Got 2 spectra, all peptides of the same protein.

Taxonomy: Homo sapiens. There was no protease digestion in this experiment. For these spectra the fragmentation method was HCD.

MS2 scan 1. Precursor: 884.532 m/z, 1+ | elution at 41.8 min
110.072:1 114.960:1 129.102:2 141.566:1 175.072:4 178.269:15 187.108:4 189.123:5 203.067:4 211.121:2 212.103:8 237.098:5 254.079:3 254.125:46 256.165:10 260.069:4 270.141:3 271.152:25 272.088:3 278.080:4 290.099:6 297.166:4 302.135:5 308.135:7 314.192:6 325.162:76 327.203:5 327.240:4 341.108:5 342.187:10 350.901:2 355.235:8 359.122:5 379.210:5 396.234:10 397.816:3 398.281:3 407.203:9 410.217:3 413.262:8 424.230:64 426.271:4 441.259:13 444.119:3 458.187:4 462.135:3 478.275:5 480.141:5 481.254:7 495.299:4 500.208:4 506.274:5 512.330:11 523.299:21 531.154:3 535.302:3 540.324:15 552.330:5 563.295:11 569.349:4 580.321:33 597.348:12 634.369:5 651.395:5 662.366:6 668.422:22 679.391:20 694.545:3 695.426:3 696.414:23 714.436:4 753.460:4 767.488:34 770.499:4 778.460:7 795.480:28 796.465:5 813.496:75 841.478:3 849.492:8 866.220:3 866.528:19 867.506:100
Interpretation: NRAVVGVVA, probability 99%
Annotation:
- y2, 189.12
- int. VVG, 256.17
- b2, 271.15
- a3, 314.19
- y4-H2O, 327.20
- b3, 342.19
- int. VVGV, 355.24
- a4, 413.26
- b4-NH3, 424.23
- b4, 441.26
- a5, 512.33
- b5-NH3, 523.30
- b5, 540.32
- a6, 569.35
- b6-NH3, 580.32
- b6, 597.35
- a7, 668.42
- b7-NH3, 679.39
- b7, 696.41
- y8-NH3, 753.46
- a8, 767.49
- y8, 770.50
- b8-NH3, 778.46
- b8, 795.48
- parent-H2O, 866.53
- parent-NH3, 867.51

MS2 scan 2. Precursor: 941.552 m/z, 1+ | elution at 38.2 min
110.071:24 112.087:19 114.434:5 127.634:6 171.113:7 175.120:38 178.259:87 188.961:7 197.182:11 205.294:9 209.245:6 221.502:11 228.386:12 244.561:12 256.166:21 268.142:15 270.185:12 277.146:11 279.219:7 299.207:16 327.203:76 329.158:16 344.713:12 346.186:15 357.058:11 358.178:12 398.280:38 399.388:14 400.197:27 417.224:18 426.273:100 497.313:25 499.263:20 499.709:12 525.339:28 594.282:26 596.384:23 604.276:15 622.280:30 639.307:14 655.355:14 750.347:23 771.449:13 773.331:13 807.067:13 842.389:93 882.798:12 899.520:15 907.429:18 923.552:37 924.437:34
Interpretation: AVVGVVAGGGR, probability 99%
Annotation:
- imm R-NH3, 112.09
- b2, 171.11
- y1, 175.12
- int. VVG, 256.17
- b3, 270.19
- a4, 299.21
- b4, 327.20
- y4, 346.19
- a5, 398.28
- y5-NH3, 400.20
- y5, 417.22
- b5, 426.27
- y6-NH3, 499.26
- b6, 525.34
- b7, 596.38
- y8-NH3, 655.36
- y9, 771.45
- parent-H2O, 923.55

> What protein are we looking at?
Large ribosomal subunit protein uL2 (RPL8, P62917).

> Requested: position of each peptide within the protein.
NRAVVGVVA (162-170), AVVGVVAGGGR (164-174).

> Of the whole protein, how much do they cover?
The covered part amounts to 13 of 257 residues (5%).